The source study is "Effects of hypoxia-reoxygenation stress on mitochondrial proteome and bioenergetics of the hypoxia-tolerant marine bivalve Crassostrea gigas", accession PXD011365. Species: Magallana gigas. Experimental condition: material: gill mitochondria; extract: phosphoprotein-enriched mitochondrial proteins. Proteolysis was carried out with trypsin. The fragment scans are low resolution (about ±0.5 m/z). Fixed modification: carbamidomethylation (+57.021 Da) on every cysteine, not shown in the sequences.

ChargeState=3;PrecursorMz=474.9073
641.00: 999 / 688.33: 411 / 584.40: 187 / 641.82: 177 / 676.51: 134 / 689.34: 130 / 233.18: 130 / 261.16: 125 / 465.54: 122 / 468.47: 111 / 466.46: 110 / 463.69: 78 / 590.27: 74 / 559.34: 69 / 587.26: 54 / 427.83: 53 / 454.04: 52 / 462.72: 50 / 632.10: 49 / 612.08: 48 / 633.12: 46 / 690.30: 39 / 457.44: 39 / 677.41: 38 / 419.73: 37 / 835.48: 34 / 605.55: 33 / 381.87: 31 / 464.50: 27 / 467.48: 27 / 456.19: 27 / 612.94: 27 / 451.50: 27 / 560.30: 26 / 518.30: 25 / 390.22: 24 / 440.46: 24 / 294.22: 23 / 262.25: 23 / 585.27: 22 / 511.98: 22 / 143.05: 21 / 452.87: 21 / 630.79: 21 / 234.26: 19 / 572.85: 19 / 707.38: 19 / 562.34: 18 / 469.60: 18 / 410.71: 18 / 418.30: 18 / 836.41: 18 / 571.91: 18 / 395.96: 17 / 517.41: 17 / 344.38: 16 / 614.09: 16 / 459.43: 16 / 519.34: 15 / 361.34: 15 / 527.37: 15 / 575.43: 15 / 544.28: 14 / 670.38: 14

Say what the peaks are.
584.40	y9(2+)
641.00	y10(2+) +L
676.51	y11(2+) +A
143.05	b2 +AA

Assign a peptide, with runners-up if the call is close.
AALNKEYDELEK (confidence 99%)